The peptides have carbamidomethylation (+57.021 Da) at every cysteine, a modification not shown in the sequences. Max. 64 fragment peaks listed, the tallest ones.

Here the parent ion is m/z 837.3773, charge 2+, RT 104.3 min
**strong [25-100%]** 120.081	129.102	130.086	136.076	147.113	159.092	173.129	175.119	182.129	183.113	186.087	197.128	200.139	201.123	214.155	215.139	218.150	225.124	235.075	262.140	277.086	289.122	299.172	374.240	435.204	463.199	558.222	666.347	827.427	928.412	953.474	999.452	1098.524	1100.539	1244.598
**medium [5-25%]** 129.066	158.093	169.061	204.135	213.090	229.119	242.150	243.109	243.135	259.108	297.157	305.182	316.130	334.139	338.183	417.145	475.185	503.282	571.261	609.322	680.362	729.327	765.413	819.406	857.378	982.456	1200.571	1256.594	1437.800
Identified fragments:
| m/z | ion |
|---|---|
| 175.12 | y1 +R |
| 338.18 | y2 +Y |
| 729.33 | y5 +DEF |
| 857.38 | y6 +Q |
| 928.41 | y7 +A |
| 999.45 | y8 +A |
| 1098.52 | y9 +V |
| 1256.59 | y11 +GT |
| 289.12 | b2 +(+42.01)-VM(+15.99) |
| 475.19 | b4 +EG |
| 158.09 | y1-NH3 |
| 225.12 | b2-CH4SO |
| 558.22 | b5-H2O |
| 242.15 | VAA internal |
| 120.08 | imm(F) |
| 136.08 | imm(Y) |
Likeliest peptide: (+42.01)-VM(+15.99)EGTVAAQDEFYR 90%
Mods: acetylation on the N-terminus and oxidation on M2
Calculated mass: 1672.7403 Da
Precursor mass error: -0.1 ppm
Bond coverage: 10 of 13
Protein's organism: Homo sapiens
Measured neutral mass: 1672.740 Da

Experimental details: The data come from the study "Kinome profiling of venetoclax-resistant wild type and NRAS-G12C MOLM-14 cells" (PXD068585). Source species: Homo sapiens. Sample details: strain: MOLM-14; material: cells; genotype: NRAS G12C; extract: multiplexed kinase inhibitor bead enrichment. Peptides were produced with trypsin as the protease. The fragmentation method was HCD, and the measurements were made on Q Exactive HF.